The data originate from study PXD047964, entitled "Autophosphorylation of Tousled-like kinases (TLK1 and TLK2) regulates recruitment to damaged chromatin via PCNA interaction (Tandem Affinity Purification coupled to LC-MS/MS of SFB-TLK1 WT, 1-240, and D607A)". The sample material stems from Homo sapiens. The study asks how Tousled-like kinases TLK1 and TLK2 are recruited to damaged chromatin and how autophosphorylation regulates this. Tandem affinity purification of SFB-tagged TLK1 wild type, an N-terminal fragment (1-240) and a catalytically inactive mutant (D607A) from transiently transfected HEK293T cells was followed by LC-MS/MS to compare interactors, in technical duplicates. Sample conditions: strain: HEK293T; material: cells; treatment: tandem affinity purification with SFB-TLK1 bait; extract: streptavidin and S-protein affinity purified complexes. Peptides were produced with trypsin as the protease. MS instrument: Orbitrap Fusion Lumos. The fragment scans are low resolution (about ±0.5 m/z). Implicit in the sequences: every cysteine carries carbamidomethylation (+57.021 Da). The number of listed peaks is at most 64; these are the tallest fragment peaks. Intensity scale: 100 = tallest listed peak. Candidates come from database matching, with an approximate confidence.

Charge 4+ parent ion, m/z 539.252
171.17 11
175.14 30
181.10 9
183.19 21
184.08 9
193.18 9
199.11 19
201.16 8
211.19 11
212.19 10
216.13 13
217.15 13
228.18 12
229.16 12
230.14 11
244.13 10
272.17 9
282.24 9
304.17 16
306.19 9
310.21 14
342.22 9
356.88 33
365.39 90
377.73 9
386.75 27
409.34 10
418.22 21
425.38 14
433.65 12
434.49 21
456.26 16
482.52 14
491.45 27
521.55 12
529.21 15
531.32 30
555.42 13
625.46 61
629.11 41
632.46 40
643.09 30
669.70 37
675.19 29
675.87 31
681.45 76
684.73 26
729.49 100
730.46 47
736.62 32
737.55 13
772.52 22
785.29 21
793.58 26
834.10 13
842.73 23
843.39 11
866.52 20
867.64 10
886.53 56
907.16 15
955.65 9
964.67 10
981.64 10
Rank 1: unassigned